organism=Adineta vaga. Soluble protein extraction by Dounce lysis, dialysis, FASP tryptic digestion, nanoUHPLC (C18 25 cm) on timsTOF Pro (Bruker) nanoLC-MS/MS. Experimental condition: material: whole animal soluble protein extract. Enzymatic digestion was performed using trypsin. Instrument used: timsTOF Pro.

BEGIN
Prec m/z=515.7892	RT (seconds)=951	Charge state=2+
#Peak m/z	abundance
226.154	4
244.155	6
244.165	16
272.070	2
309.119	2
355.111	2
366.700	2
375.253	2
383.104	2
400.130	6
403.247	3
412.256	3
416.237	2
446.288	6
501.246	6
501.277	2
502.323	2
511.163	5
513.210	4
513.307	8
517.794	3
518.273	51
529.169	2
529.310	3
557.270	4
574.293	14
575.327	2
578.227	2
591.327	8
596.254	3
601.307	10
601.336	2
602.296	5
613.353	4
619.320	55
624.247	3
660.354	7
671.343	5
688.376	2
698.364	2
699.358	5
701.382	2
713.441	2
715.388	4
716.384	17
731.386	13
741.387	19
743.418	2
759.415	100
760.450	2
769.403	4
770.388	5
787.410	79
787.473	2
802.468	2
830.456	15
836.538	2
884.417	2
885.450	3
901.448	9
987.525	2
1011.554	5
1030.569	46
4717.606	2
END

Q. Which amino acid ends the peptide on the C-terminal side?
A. Lysine, i.e. K.

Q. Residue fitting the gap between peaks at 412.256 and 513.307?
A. Between the peaks lies a gap of 101.051, matching threonine (T), for which the residue mass is 101.048.

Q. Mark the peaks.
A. 244.165 y2 +PK; 412.256 y4 +PA; 513.307 y5 +T; 403.247 b3 +RFV; 518.273 b4 +D; 619.320 b5 +T; 787.410 b7 +PA; 226.154 y2-18; 501.246 b4-17; 601.307 b5-18; 602.296 b5-17; 698.364 b6-18; 769.403 b7-18; 770.388 b7-17; 375.253 a3; 591.327 a5; 759.415 a7; 1030.569 precursor

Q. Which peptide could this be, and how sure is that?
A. RFVDTPAPK (secure, 99%)

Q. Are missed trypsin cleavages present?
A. Yes; the enzyme missed 1, after R1.